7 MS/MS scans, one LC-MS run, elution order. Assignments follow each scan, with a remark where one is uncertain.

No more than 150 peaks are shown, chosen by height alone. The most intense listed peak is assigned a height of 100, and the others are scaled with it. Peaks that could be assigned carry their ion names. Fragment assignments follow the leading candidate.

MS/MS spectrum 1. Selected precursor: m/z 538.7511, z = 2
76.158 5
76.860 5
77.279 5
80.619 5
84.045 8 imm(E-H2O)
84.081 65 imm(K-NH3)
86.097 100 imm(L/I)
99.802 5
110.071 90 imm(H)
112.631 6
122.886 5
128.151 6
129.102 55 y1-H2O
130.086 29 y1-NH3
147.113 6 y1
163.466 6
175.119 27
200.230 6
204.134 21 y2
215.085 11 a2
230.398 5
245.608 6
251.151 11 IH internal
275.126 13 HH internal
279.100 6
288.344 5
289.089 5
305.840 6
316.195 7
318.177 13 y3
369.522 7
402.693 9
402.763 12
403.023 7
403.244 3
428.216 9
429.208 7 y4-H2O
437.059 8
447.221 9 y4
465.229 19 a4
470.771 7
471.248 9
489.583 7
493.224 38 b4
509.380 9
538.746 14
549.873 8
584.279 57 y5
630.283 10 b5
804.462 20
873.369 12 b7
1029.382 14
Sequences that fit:
#1 C(pyrocam)VIHHENGK	medium, 70%

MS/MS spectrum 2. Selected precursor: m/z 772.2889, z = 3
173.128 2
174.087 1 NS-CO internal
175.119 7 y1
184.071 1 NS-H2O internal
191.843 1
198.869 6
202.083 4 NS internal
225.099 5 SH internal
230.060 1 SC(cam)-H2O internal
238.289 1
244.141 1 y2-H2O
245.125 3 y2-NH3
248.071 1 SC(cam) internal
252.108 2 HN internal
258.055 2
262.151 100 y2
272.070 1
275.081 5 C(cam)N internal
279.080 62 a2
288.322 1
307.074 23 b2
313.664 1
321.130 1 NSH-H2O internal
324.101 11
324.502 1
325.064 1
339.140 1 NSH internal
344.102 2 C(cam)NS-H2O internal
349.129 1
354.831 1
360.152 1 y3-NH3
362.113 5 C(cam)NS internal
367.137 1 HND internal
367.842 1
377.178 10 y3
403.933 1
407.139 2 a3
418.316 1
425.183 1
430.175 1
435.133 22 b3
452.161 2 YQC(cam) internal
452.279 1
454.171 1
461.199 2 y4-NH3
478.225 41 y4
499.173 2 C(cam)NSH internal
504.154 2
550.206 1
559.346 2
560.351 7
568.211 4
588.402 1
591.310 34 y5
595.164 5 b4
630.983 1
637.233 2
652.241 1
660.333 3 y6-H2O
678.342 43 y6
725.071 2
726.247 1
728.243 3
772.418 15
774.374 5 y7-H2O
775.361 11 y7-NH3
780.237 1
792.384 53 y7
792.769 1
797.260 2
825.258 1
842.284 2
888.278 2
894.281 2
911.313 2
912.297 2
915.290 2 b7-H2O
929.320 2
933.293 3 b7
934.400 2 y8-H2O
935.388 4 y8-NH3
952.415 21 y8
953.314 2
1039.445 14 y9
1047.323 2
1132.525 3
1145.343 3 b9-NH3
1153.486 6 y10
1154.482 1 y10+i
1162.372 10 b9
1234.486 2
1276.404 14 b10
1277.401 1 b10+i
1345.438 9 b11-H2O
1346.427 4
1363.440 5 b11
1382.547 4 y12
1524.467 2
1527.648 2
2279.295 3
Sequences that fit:
#1 C(pyrocam)YQC(cam)NSHNDNSC(cam)NSITDSR	medium, 75%

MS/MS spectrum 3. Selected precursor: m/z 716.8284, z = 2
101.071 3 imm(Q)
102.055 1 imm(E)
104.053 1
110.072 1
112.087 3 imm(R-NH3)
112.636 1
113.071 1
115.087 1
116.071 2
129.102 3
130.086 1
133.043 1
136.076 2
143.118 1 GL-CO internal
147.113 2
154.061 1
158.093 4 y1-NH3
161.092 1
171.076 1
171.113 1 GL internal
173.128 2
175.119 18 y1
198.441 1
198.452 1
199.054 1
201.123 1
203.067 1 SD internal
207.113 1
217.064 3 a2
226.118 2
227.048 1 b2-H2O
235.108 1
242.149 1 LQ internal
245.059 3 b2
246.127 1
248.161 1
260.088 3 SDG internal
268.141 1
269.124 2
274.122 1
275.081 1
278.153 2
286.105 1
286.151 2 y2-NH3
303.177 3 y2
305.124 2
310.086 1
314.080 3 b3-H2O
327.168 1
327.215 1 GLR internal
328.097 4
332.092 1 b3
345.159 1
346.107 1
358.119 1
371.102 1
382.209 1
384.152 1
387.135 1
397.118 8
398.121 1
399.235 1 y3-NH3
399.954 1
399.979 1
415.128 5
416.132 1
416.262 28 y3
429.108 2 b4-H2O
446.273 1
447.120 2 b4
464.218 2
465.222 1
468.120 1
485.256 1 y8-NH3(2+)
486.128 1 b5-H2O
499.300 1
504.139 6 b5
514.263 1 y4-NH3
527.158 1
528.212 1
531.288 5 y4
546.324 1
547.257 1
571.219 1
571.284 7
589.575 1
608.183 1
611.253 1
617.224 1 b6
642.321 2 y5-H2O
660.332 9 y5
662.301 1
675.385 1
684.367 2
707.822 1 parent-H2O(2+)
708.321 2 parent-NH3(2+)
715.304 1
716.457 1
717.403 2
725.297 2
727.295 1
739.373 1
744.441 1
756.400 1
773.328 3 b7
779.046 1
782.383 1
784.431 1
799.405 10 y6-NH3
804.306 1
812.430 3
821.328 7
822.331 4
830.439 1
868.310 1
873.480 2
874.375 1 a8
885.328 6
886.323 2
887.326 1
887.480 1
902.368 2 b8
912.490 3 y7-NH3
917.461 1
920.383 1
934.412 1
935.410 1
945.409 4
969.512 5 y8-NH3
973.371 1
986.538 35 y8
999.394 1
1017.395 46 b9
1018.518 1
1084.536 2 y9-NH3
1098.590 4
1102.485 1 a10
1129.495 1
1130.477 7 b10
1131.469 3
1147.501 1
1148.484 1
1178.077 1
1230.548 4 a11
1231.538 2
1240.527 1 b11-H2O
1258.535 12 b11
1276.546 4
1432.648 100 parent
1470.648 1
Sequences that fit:
#1 C(pyrocam)TSDGLREDLQR	medium, 75%

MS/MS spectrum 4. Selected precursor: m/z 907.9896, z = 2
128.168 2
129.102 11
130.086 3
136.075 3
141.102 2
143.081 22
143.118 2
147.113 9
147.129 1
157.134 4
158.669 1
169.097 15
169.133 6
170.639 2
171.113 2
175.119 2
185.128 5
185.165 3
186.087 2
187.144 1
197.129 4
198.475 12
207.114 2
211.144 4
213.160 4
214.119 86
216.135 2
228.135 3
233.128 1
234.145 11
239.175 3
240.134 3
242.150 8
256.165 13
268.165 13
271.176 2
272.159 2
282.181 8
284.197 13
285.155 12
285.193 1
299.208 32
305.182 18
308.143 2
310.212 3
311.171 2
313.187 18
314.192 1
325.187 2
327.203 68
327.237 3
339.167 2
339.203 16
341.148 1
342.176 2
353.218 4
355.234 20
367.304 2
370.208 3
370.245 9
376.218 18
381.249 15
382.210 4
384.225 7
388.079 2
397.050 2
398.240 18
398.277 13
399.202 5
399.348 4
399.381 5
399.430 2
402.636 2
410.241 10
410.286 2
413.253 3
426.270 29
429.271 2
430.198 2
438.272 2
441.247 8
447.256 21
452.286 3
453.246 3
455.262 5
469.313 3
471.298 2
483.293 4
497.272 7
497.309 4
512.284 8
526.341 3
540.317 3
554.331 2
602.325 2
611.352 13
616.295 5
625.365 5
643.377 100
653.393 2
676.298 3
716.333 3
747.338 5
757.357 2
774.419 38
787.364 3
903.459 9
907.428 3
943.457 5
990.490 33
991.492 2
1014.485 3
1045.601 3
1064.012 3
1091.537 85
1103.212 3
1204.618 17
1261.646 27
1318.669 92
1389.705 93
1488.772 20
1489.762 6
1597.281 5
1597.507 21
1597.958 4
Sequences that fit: no confident match

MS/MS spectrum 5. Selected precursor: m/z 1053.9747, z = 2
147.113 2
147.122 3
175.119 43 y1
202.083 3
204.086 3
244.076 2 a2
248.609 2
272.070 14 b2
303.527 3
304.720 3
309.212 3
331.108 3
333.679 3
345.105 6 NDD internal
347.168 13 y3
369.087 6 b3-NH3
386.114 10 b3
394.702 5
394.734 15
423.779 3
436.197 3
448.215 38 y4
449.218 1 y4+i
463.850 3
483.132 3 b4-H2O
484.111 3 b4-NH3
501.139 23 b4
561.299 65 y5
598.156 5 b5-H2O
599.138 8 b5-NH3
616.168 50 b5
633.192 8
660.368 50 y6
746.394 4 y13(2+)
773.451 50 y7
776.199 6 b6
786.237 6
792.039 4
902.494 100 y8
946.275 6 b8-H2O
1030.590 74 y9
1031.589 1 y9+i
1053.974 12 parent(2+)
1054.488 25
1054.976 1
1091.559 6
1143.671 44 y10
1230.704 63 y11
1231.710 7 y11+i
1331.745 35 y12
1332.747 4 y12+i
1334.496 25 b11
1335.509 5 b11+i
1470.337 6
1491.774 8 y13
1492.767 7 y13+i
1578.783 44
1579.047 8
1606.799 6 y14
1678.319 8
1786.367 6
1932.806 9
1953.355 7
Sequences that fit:
#1 C(cam)Q(-nh3)NDDC(cam)TSLKEIVLTGDR	low, 60%
#2 C(cam)QN(-nh3)DDC(cam)TSLKEIVLTGDR	very low, 15%
The site of the modification is ambiguous.

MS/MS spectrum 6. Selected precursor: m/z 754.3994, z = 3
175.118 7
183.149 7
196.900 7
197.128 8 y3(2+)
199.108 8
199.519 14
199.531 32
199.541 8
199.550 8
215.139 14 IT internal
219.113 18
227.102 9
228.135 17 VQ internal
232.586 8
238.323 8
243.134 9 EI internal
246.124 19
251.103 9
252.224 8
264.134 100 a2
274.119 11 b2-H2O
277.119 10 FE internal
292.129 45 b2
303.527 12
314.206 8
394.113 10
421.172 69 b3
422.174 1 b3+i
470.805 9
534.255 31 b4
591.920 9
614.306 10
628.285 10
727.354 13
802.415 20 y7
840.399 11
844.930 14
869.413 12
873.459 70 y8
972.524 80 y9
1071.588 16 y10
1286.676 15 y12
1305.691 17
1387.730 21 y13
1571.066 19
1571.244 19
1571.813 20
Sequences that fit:
#1 (cam)-SFEIVQITSQVVAGTNHFVK	medium, 75%

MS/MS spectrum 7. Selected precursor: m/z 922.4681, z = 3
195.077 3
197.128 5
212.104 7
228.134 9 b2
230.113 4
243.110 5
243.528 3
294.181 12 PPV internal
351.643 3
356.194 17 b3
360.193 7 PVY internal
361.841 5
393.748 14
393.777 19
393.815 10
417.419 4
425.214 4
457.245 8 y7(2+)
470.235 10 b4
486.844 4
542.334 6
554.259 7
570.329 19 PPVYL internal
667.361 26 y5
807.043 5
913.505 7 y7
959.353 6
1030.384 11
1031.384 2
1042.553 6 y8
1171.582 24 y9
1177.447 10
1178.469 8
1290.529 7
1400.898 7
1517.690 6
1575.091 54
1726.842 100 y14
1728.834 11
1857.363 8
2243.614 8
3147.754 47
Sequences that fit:
#1 (cam)-LGQNPPVYLPSEEIEEFVHQNIR	low, 40%

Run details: organism=Schistosoma mansoni. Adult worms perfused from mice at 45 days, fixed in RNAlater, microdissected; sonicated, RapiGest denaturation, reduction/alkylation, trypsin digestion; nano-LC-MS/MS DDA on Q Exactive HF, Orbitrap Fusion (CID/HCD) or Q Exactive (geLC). Sample details: material: esophageal fragment; time: adult, 45 days after mouse infection. Cleaved with trypsin.